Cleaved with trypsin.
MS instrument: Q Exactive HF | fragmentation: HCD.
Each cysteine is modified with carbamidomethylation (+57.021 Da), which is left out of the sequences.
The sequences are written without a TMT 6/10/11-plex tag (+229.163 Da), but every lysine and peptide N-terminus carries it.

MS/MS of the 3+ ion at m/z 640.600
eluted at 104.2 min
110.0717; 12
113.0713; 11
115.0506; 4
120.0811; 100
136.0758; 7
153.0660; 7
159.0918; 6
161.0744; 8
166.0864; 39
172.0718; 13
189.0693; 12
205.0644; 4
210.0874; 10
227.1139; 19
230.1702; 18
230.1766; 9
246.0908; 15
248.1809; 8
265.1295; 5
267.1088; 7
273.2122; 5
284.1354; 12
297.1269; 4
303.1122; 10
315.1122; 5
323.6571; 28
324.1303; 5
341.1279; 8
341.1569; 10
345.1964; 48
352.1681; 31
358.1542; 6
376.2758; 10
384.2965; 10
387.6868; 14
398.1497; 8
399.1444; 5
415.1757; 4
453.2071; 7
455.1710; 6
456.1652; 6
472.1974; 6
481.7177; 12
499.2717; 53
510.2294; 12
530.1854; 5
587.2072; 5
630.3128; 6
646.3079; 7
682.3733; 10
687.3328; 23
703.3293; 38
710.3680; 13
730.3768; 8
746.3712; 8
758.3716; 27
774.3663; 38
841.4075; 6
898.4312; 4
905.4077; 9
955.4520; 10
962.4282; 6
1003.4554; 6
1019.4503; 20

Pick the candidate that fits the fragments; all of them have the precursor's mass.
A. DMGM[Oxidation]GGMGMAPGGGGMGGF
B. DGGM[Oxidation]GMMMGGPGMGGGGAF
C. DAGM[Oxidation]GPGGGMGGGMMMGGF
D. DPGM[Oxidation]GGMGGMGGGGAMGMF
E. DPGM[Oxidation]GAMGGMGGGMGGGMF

E.

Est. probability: 99%
Ions assigned:
m/z 115.0506: int(GG)
m/z 120.0811: imm F
m/z 161.0744: int(MG-CO)
m/z 166.0864: y1+
m/z 172.0718: int(GGG)
m/z 189.0693: int(MG)
m/z 205.0644: int(GM[Oxidation])
m/z 230.1702: intact tag
m/z 246.0908: int(MGG)
m/z 297.1269: y2+
m/z 303.1122: int(GGMG)
m/z 345.1964: b1+
m/z 499.2717: b3+
m/z 646.3079: b4+
m/z 703.3293: b5+
m/z 710.3680: b6-CH4SO+
m/z 746.3712: a6+
m/z 774.3663: b6+
m/z 841.4075: b7-CH4SO+
m/z 898.4312: b8-CH4SO+
m/z 905.4077: b7+
m/z 955.4520: b9-CH4SO+
m/z 962.4282: b8+
m/z 1019.4503: b9+